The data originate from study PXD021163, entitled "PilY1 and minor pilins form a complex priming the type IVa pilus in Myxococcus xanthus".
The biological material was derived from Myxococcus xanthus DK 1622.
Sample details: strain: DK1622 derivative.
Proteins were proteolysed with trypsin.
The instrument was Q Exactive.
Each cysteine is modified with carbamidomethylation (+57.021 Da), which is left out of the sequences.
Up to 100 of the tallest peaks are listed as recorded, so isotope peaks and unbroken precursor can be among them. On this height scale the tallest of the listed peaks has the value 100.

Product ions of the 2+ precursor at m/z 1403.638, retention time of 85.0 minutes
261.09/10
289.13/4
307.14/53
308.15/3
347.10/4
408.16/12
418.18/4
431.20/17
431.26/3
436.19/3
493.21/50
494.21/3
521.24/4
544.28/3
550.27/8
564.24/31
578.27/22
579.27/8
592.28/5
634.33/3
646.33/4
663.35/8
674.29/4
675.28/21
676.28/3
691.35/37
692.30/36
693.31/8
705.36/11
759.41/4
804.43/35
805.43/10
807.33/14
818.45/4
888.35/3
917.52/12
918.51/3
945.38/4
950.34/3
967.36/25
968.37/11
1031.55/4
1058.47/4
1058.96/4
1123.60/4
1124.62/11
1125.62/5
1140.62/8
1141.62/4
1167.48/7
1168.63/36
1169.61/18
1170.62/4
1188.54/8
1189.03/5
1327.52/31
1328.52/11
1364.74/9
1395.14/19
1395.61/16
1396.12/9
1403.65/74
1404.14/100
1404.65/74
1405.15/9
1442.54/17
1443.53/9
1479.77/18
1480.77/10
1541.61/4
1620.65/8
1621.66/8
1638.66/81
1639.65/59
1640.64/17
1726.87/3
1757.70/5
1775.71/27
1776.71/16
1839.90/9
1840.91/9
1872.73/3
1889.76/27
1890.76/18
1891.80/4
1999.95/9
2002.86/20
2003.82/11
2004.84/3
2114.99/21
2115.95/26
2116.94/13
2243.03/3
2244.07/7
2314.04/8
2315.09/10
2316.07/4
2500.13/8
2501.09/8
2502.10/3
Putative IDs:
1. AVMEFLLLNHPVDCSICDQAGECK	0.99
Molecular formula: C118H188N32O39S4
Calculated mass: 2805.2594 Da
Intensity explained: 71%
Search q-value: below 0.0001
Neutral mass: 2805.261 Da
Assigned peaks:
261.09  internal ME
289.13  y2-H2O
307.14  y2
308.15  y2 isotope
347.10  internal GEC
408.16  internal MEF
418.18  y3-H2O
431.20  b4
436.19  y3
493.21  y4
494.21  y4 isotope
521.24  internal MEFL
550.27  a5
564.24  y5
578.27  b5
579.27  b5 isotope
663.35  a6
674.29  y6-H2O
675.28  y6-NH3
676.28  y6-NH3 isotope
691.35  b6
692.30  y6
693.31  y6 isotope
804.43  b7
805.43  b7 isotope
807.33  y7
888.35  y15 2+
917.52  b8
945.38  y16 2+
950.34  y8-NH3
967.36  y8
968.37  y8 isotope
1031.55  b9
1058.47  y18 2+
1140.62  a10
1141.62  a10 isotope
1167.48  y10
1168.63  b10
1188.54  y20 2+
1327.52  y11
1328.52  y11 isotope
1364.74  b12
1395.14  precursor-NH3 2+
1442.54  y12
1443.53  y12 isotope
1479.77  b13
1480.77  b13 isotope
1541.61  y13
1620.65  y14-H2O
1621.66  y14-H2O isotope
1638.66  y14
1639.65  y14 isotope
1640.64  y14 2nd isotope
1757.70  y15-H2O
1775.71  y15
1776.71  y15 isotope
1839.90  b16
1840.91  b16 isotope
1872.73  y16-NH3
1889.76  y16
1890.76  y16 isotope
1999.95  b17
2002.86  y17
2114.99  b18
2115.95  y18
2116.94  y18 isotope
2243.03  b19
2314.04  b20
2500.13  b22